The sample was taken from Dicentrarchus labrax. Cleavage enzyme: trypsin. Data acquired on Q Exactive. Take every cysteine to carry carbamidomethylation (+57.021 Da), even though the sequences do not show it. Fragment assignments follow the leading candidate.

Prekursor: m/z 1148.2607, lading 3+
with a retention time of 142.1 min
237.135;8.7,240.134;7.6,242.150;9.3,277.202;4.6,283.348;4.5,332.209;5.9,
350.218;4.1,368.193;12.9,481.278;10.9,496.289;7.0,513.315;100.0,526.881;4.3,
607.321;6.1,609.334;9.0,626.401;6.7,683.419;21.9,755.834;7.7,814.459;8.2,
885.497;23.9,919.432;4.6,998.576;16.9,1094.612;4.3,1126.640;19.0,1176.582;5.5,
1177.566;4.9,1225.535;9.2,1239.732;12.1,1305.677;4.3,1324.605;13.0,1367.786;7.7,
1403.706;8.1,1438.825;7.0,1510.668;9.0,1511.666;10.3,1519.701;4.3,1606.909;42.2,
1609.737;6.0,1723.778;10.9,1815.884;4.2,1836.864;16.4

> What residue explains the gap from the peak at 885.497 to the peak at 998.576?
The peaks are 113.079 apart, matching leucine or isoleucine (L/I) with residue mass 113.084.

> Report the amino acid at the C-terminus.
Arginine, symbol R.

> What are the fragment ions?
[(240.134, "internal PAA"), (242.150, "b2"), (368.193, "internal PAAQ"), (481.278, "internal PAAQL"), (496.289, "y4-NH3"), (513.315, "y4"), (607.321, "b5"), (609.334, "internal PAAQLQ"), (626.401, "y5"), (683.419, "y6"), (755.834, "b13++"), (814.459, "y7"), (885.497, "y8"), (998.576, "y9"), (1126.640, "y10"), (1225.535, "b10"), (1239.732, "y11"), (1324.605, "b11"), (1367.786, "y12"), (1438.825, "y13"), (1510.668, "b13"), (1511.666, "b13 iso1"), (1606.909, "y15"), (1609.737, "b14"), (1723.778, "b15"), (1836.864, "b16")]

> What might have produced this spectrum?
LQVEHPCTEMVADVNLPAAQLQIAMGIPLQR
Chance of being right: 99%

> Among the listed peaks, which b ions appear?
b2, b5, b10, b11, b13, b14, b15 and b16.